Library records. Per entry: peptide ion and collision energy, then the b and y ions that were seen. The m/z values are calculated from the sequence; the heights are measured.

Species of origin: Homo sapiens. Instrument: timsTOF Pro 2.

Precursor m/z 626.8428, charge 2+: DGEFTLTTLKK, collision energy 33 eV
  275.21	81% y2
  302.10	90% b3
  388.29	100% y3
  449.17	29% b4
  489.34	47% y4
  550.21	16% b5
  590.39	49% y5
  703.47	32% y6
  804.52	15% y7
  951.59	71% y8
  1080.63	51% y9

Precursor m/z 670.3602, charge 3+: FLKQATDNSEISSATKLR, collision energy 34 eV
  288.20	15% y2
  338.21	84% y6(2+)
  503.25	100% b9(2+)
  517.31	67% b4
  517.35	63% y4
  546.31	30% y10(2+)
  567.77	84% b10(2+)
  588.35	73% b5
  588.38	81% y5
  603.33	34% y11(2+)
  675.41	51% y6
  711.37	15% y13(2+)
  746.87	43% b14(2+)
  746.88	96% y14(2+)
  762.45	87% y7
  804.43	19% b7
  874.96	75% y16(2+)
  875.53	49% y8
  1004.57	16% y9
  1134.54	15% b10
  1205.65	34% y11
  1320.68	31% y12
  1421.69	15% b13

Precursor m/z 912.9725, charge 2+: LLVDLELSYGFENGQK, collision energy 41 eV
  446.24	29% y4
  554.35	31% b5
  683.40	45% b6
  779.37	100% y7
  1029.46	29% y9
  1142.55	68% y10
  1271.59	13% y11

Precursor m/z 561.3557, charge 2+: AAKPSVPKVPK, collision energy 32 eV
  244.17	25% y2
  554.33	92% b6
  568.38	100% y5
  754.48	40% y7
  779.48	85% b8
  851.53	40% y8
  878.55	19% b9
  975.60	19% b10

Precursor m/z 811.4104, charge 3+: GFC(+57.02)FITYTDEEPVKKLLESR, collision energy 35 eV
  205.10	98% b2
  262.15	22% y2
  365.13	68% b3
  437.28	26% y7(2+)
  504.28	24% y4
  512.20	52% b4
  599.86	34% y10(2+)
  617.36	26% y5
  625.28	42% b5
  664.38	27% y11(2+)
  726.33	63% b6
  772.42	61% y13(2+)
  844.39	12% b14(2+)
  853.95	64% y14(2+)
  904.48	61% y15(2+)
  961.02	100% y16(2+)
  1034.55	60% y17(2+)
  1069.67	15% y9
  1114.57	14% y18(2+)
  1234.51	14% b10
  1442.78	25% y12

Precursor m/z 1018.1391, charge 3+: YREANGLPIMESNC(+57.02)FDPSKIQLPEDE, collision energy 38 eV
  392.13	11% y3
  451.23	17% b8(2+)
  489.18	100% y4
  578.30	12% y10(2+)
  602.27	6% y5
  634.29	7% b5
  681.33	12% b12(2+)
  691.32	20% b6
  730.33	16% y6
  789.36	14% y13(2+)
  804.40	4% b7
  818.37	16% b14(2+)
  846.38	16% y14(2+)
  901.45	13% b8
  949.41	7% b16(2+)
  1014.54	11% b9
  1058.54	15% y9
  1105.50	12% b19(2+)
  1125.01	15% y19(2+)
  1155.59	9% y10
  1162.05	17% b20(2+)
  1226.08	4% b21(2+)
  1274.62	15% b11
  1282.62	26% b22(2+)
  1395.66	19% b24(2+)
  1577.72	9% y13

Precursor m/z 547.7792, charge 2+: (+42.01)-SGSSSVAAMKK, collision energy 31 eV
  275.21	35% y2
  361.14	25% b4
  406.25	43% y3
  477.29	19% y4
  547.24	58% b6
  548.32	100% y5
  647.39	36% y6
  734.42	38% y7
  821.45	12% y8
  965.51	25% y10

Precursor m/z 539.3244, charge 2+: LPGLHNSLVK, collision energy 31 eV
  211.14	18% b2
  268.17	100% b3
  359.27	32% y3
  446.30	21% y4
  518.31	38% b5
  560.34	42% y5
  632.35	56% b6
  697.40	91% y6
  719.38	21% b7
  810.48	44% y7
  832.47	41% b8
  867.50	68% y8
  964.56	27% y9

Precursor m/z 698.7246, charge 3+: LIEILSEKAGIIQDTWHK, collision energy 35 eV
  227.18	100% b2
  284.17	48% y2
  356.22	38% b3
  407.70	51% y6(2+)
  469.30	77% b4
  470.25	94% y3
  571.30	32% y4
  584.81	34% y10(2+)
  648.86	42% y11(2+)
  686.33	68% y5
  713.38	83% y12(2+)
  756.89	78% y13(2+)
  798.46	17% b7
  813.44	62% y14(2+)
  814.38	18% y6
  869.98	17% y15(2+)
  927.47	43% y7
  934.50	40% y16(2+)
  974.53	35% b17(2+)
  991.04	42% y17(2+)
  1040.55	46% y8
  1054.61	17% b10
  1097.57	17% y9
  1168.61	55% y10
  1280.78	77% b12
  1512.78	15% y13